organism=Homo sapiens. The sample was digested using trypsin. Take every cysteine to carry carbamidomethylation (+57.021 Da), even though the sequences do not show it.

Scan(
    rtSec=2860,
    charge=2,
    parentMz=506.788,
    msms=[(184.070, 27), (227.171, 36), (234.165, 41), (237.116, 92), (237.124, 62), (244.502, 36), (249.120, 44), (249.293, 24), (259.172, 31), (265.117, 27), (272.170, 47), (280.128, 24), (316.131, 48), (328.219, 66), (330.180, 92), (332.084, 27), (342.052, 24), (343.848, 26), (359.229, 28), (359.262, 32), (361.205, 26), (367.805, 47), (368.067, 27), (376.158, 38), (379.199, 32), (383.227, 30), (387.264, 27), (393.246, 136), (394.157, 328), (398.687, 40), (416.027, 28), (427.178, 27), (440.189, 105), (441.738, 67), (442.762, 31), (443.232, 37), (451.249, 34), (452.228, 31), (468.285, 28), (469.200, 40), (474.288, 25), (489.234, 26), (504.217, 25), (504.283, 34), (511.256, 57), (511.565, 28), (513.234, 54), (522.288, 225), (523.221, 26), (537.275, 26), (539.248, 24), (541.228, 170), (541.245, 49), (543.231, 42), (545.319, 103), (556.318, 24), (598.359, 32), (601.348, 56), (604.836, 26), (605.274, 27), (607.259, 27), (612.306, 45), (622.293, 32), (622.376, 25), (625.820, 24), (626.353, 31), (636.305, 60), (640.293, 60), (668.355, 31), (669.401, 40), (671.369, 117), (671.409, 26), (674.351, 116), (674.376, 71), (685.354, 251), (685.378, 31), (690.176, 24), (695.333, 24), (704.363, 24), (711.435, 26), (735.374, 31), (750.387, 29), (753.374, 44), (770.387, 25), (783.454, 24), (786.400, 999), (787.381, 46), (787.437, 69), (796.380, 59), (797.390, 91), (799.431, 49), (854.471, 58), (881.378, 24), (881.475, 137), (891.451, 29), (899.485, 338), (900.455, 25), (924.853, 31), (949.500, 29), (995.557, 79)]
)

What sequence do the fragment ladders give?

With a charge of 2+, the precursor at m/z 506.788 amounts to 1011.561 Da as a neutral molecule.

Start at 19.018 (water plus a proton) and follow the y series from the C-terminus:
y ion 393.246: +374.228 = unidentified residues
y ion 522.288: +129.042 = E
y ion 685.354: +163.066 = Y
y ion 786.400: +101.046 = T
y ion 899.485: +113.085 = L/I
What is left from the last y ion to MH+: 113.08 = L/I

Series: b; read from: N-terminus; start: a proton (1.007):
b2 227.171: +226.164 = maybe L/I + L/I
b3 328.219: +101.048 = T

Combined: LLTYE(374.228 Da). These steps give only the mass of each gap. L = Leu or Ile.

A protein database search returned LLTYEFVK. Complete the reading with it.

374.228 = FVK (calculated 374.232)
The peptide's calculated mass is 1011.564 Da.

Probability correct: 99%
Interpreted peaks: 393.246 = y(3); 522.288 = y(4); 685.354 = y(5); 786.400 = y(6); 899.485 = y(7); 227.171 = b(2); 328.219 = b(3); 504.283 = y(4)-H2O; 881.475 = y(7)-H2O; 441.738 = y(7)-NH3 2+; 394.157 = int TYE; 539.248 = int YEFV; 541.228 = int TYEF